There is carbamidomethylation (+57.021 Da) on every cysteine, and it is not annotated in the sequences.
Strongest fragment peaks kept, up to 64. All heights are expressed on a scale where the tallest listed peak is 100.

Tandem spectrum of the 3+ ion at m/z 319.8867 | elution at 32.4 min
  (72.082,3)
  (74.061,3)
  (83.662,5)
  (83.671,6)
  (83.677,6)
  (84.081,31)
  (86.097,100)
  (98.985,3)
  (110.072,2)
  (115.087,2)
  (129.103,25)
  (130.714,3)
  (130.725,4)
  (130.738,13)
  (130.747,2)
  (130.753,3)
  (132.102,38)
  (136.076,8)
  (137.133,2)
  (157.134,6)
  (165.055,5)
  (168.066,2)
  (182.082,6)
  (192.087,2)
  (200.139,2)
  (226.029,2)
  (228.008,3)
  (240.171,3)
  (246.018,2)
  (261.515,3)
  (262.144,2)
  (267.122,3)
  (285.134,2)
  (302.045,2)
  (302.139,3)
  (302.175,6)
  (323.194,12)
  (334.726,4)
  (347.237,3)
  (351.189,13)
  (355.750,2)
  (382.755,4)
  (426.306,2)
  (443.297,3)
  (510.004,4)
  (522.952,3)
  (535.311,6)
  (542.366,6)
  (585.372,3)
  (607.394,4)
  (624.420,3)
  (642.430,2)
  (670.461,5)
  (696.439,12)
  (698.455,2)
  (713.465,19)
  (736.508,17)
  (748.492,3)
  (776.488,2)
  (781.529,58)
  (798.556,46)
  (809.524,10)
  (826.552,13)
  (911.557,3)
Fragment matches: 86.097 imm L/I, 798.556 a8, 132.102 y1, 84.081 imm K-NH3, 129.103 b2²⁺, 713.465 b7, 826.552 b8, 696.439 b7-NH3, 809.524 b8-NH3, 443.297 b4, 72.082 imm V, 624.420 b6-H2O, 240.171 b2-NH3, 642.430 b6
Leading candidate: KKVSKAAIL, 0.85; alternatively KKKKEAII, 0.10
More than one sequence is compatible with the scan.
Intensity explained: 53%; Bonds covered: 5 of 8; Organism: Homo sapiens; Residues whose order the peaks leave open: V3-S4, K5-A6

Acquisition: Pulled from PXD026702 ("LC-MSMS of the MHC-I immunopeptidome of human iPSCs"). Species sampled: Homo sapiens. Take into account that no protease digestion was applied to these peptides. The peptides were measured on Q Exactive HF.